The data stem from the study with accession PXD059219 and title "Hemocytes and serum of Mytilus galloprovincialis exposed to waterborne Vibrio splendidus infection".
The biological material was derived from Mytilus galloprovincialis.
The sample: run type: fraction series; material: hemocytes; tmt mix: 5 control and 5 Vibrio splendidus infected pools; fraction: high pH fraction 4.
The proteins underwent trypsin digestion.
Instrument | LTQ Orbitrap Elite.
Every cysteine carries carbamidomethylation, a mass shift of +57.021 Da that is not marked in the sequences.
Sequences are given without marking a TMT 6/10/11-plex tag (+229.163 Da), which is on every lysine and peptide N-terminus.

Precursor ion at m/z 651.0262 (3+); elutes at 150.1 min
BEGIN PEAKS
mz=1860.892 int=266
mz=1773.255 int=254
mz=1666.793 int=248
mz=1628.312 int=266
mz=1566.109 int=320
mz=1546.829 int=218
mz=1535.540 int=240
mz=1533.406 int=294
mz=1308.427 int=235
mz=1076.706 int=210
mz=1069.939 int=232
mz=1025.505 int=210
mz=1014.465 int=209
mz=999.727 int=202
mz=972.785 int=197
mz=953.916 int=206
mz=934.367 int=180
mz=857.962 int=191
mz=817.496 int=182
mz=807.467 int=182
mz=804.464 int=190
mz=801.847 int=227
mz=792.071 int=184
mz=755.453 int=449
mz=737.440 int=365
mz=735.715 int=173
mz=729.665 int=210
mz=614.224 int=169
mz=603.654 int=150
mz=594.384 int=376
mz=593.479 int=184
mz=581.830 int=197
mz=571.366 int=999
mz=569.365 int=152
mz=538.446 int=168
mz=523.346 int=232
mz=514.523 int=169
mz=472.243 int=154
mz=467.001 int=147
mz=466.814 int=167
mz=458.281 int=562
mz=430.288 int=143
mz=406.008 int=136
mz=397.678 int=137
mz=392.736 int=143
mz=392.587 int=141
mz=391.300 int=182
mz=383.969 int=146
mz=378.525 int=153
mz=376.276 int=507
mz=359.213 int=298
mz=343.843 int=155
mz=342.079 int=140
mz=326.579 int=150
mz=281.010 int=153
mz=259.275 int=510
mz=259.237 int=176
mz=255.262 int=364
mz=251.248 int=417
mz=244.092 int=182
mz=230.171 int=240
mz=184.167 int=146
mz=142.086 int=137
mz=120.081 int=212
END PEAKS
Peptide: EVIPSVNEMEAFK
Confidence: 0.99
PTMs: only the fixed ones; Elemental formula: C82[13C]8H145N17[15N]2O26S; Mass error: +1.5 ppm; Intensity explained: 29%; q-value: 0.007; From protein: Malate dehydrogenase (MGAL_10B049307, Q3S892); Protein's organism: Mytilus galloprovincialis; Order not fixed by the main ion series: P4-S5, V6-E10
Peak labels:
BEGIN PEAKS
mz=1860.892 int=266 = unassigned
mz=1773.255 int=254 = unassigned
mz=1666.793 int=248 = unassigned
mz=1628.312 int=266 = unassigned
mz=1566.109 int=320 = unassigned
mz=1546.829 int=218 = unassigned
mz=1535.540 int=240 = unassigned
mz=1533.406 int=294 = unassigned
mz=1308.427 int=235 = unassigned
mz=1076.706 int=210 = unassigned
mz=1069.939 int=232 = unassigned
mz=1025.505 int=210 = unassigned
mz=1014.465 int=209 = unassigned
mz=999.727 int=202 = unassigned
mz=972.785 int=197 = unassigned
mz=953.916 int=206 = unassigned
mz=934.367 int=180 = unassigned
mz=857.962 int=191 = unassigned
mz=817.496 int=182 = unassigned
mz=807.467 int=182 = unassigned
mz=804.464 int=190 = unassigned
mz=801.847 int=227 = unassigned
mz=792.071 int=184 = unassigned
mz=755.453 int=449 = b(5)
mz=737.440 int=365 = b(5)-H2O
mz=735.715 int=173 = unassigned
mz=729.665 int=210 = unassigned
mz=614.224 int=169 = unassigned
mz=603.654 int=150 = unassigned
mz=594.384 int=376 = y(3)
mz=593.479 int=184 = unassigned
mz=581.830 int=197 = unassigned
mz=571.366 int=999 = b(3)
mz=569.365 int=152 = unassigned
mz=538.446 int=168 = unassigned
mz=523.346 int=232 = y(2)
mz=514.523 int=169 = unassigned
mz=472.243 int=154 = unassigned
mz=467.001 int=147 = unassigned
mz=466.814 int=167 = unassigned
mz=458.281 int=562 = b(2)
mz=430.288 int=143 = a(2)
mz=406.008 int=136 = unassigned
mz=397.678 int=137 = unassigned
mz=392.736 int=143 = unassigned
mz=392.587 int=141 = unassigned
mz=391.300 int=182 = unassigned
mz=383.969 int=146 = unassigned
mz=378.525 int=153 = unassigned
mz=376.276 int=507 = y(1)
mz=359.213 int=298 = b(1)
mz=343.843 int=155 = unassigned
mz=342.079 int=140 = unassigned
mz=326.579 int=150 = unassigned
mz=281.010 int=153 = unassigned
mz=259.275 int=510 = unassigned
mz=259.237 int=176 = unassigned
mz=255.262 int=364 = unassigned
mz=251.248 int=417 = unassigned
mz=244.092 int=182 = unassigned
mz=230.171 int=240 = intact tag
mz=184.167 int=146 = unassigned
mz=142.086 int=137 = unassigned
mz=120.081 int=212 = immonium F
END PEAKS